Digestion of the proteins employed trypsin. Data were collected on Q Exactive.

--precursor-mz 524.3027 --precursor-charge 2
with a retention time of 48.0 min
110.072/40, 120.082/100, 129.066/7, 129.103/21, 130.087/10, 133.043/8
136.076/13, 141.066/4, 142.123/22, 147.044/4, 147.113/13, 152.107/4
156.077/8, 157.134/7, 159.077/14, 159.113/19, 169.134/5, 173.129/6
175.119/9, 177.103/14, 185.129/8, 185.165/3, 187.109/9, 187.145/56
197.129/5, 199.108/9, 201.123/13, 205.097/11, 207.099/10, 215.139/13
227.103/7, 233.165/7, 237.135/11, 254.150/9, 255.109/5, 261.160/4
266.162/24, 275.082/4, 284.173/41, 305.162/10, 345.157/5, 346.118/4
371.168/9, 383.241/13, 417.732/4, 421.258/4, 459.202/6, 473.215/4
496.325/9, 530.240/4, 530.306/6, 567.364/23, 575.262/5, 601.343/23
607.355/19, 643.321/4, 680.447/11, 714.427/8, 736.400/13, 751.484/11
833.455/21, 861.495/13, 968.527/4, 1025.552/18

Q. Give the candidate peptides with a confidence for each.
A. {"SVFLALQNR": "firm, 99%"}

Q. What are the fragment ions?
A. 120.082 = immonium F, 159.113 = a2, 175.119 = y1, 187.109 = b2, 530.306 = y4, 601.343 = y5, 714.427 = y6, 861.495 = y7
Apparently also in the isolation window: ITGAGFGGC[Carbamidomethyl]AIALVHK, charge 3, m/z 524.62; its peaks: 147.113 = y1, 215.139 = b2, 284.173 = y2, 383.241 = y3, 496.325 = y4, 567.364 = y5, 680.447 = y6, 751.484 = y7, 1025.552 = y10